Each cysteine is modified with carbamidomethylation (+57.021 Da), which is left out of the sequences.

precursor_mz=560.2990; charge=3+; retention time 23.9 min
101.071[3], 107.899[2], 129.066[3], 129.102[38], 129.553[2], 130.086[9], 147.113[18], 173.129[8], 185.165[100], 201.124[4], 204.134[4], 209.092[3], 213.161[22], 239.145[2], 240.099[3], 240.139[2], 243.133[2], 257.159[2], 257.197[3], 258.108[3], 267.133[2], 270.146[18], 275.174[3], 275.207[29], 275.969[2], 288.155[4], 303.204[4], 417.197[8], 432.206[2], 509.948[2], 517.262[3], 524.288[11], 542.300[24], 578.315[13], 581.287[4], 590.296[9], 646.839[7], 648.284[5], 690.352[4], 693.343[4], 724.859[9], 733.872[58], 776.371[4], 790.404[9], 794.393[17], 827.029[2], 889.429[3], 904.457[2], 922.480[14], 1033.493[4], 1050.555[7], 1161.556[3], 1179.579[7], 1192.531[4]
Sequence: VISSIEQKTDTSDKK
Match probability: 99%
Other contenders: nothing close
PTMs: none; Error: -2.0 ppm; Backbone bonds with an ion: 12 of 14; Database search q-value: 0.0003; Species: Homo sapiens
Marked peaks:
- 185.165: a_2
- 733.872: y_13++
- 129.102: y_1-H2O
- 275.207: y_2
- 213.161: b_2
- 270.146: internal ISS-H2O
- 147.113: y_1
- 794.393: y_7
- 922.480: y_8
- 578.315: y_5
- 590.296: y_10++
- 790.404: y_14++
- 724.859: y_13-H2O++
- 130.086: y_1-NH3
- 417.197: internal SSIE
- 173.129: internal IS-CO
- 1179.579: y_10
- 1050.555: y_9
- 646.839: y_11++
- 690.352: y_12++
- 201.124: internal IS
- 693.343: y_6
- 776.371: y_7-H2O
- 581.287: y_10-H2O++
- 288.155: internal ISS
- 517.262: y_9-NH3++
- 101.071: immonium Q
- 1161.556: y_10-H2O
- 258.108: internal EQ
- 240.099: internal EQ-H2O
- 257.197: y_2-H2O
- 904.457: y_8-H2O
- 243.133: internal IE
- 432.206: internal TSDK
- 257.159: internal QK

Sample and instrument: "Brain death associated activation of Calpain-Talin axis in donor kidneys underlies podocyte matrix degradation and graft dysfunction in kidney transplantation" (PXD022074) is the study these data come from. The origin of the sample is Homo sapiens. Experimental condition: run type: fraction series; material: kidney cortex biopsy, pooled; fraction: gel slice 18. The proteins had been digested by trypsin. Acquisition instrument: Q Exactive HF.